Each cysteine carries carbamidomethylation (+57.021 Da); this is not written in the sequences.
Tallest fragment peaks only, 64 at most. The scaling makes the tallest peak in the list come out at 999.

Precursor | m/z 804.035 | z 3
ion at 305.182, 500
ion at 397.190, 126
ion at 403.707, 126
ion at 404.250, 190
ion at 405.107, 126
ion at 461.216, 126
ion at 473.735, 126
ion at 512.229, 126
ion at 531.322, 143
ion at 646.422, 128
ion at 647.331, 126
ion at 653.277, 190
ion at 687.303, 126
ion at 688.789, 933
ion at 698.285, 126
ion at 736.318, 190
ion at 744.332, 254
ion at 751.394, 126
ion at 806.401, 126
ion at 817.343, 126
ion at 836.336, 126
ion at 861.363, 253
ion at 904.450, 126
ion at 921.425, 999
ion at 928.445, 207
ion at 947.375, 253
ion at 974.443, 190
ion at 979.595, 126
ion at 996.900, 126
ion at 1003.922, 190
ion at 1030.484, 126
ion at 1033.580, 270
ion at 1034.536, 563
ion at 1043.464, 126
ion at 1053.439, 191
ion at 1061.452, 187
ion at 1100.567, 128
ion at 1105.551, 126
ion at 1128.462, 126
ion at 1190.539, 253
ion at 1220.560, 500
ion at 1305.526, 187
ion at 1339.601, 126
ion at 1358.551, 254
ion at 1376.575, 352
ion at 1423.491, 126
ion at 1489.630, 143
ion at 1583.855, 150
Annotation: y3+ (305.182), y4+ (404.250), y7+ (806.401), y7++ (403.707), y8+ (921.425), y8++ (461.216), y9+ (1034.536), y10+ (1105.551), y11+ (1220.560), b6+ (698.285), b7+ (861.363), b8+ (974.443), b9+ (1061.452), b11+ (1305.526), b11++ (653.277), b12+ (1376.575), b12++ (688.789), b13+ (1489.630), b16++ (947.375), b17++ (1003.922), b18++ (1053.439), y16-H2O++ (904.450), b9-H2O+ (1043.464), b12-H2O+ (1358.551), b13-H2O++ (736.318), int(DCE) (405.107)
Rank 1: TEGCHLYLSEDALDCEIVSAK (99%)
PTMs: only the fixed ones
Monoisotopic mass: 2409.0828 Da
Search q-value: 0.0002

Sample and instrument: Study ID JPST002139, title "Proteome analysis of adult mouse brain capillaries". Sample origin: Mus musculus. Experimental condition: time: adult. Protease: trypsin. Spectra from TripleTOF 5600.